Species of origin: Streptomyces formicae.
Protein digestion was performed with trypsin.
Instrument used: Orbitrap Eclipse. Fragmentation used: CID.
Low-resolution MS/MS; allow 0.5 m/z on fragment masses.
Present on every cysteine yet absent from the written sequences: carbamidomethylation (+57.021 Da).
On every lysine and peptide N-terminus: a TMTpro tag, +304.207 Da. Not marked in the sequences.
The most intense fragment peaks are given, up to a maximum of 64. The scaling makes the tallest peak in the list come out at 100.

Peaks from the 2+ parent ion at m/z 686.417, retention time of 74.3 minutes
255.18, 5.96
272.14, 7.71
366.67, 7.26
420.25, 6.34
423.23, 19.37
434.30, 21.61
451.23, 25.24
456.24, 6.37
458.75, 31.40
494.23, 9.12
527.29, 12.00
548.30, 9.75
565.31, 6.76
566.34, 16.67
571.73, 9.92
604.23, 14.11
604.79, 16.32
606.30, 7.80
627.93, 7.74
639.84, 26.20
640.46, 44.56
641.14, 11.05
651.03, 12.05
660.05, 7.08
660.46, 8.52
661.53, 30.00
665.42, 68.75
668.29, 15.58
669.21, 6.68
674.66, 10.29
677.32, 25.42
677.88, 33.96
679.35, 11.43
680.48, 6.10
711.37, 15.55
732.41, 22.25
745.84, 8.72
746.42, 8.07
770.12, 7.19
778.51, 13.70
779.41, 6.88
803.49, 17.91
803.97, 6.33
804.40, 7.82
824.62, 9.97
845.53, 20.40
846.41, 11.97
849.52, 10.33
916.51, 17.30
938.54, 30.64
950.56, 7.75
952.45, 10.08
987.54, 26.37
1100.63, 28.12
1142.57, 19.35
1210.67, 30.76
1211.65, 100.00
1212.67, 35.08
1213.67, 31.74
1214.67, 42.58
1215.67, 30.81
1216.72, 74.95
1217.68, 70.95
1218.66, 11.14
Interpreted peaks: 255.18: y2-NH3; 272.14: y2; 434.30: b1; 456.24: y4; 527.29: y5; 548.30: b2; 640.46: y6; 661.53: b3; 677.88: parent-H2O^2; 711.37: y7; 732.41: b4; 824.62: y8; 845.53: b5; 846.41: b5 iso1; 916.51: b6; 938.54: y9; 987.54: b7; 1100.63: b8
Ranked matches:
1) ENIALAALPR	99%
Protein's organism: Streptomyces formicae
Neutral mass: 1370.819 Da